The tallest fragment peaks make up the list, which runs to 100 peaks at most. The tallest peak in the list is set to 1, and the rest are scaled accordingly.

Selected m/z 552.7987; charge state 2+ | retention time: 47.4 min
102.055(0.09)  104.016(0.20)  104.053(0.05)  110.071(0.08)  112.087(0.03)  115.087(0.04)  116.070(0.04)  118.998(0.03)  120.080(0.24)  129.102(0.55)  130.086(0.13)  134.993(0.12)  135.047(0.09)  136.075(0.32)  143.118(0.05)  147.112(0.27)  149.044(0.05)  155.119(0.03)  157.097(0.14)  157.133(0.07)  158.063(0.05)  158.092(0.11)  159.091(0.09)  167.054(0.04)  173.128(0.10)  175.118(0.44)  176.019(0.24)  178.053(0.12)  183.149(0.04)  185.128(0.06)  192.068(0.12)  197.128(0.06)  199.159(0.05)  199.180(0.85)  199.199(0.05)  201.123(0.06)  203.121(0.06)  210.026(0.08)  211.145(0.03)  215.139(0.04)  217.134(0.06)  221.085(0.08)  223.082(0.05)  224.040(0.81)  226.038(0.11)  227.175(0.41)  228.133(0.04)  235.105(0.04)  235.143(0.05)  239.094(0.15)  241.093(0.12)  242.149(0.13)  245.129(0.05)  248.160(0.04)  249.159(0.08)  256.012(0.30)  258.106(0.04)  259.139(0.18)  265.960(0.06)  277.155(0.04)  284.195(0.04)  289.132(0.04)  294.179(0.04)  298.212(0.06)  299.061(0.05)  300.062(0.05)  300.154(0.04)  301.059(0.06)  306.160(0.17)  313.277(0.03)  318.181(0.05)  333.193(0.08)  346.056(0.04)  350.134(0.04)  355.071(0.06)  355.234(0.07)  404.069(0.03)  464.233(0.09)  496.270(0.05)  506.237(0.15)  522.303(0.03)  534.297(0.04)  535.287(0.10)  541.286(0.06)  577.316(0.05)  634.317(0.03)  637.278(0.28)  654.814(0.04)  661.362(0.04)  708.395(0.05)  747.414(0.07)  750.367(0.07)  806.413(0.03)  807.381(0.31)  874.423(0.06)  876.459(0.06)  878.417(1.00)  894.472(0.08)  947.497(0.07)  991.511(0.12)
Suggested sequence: LLAGLMAEMR (prob. 99%)
Calculated mass: 1103.5831 Da; Error: -0.2 ppm; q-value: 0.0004
Peak assignments: 102.06 [imm. E] | 104.05 [imm. M] | 112.09 [imm. R-NH3] | 158.09 [y1-NH3+] | 175.12 [y1+] | 199.18 [a2+] | 227.18 [b2+] | 242.15 [internal LAG] | 289.13 [y2-NH3+] | 298.21 [b3+] | 306.16 [y2+] | 355.23 [b4+] | 506.24 [y4+] | 637.28 [y5+] | 750.37 [y6+] | 807.38 [y7+] | 878.42 [y8+] | 991.51 [y9+]
Likely interfering peptide: GVAGEILMWK (2+), giving 147.11 [y1+] | 157.10 [b2+] | 228.13 [b3+] | 333.19 [y2+] | 464.23 [y3+] | 577.32 [y4+] | 876.46 [y7+] | 947.50 [y8+]

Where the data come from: Peptides were produced with trypsin as the protease. Acquired on Q Exactive HF.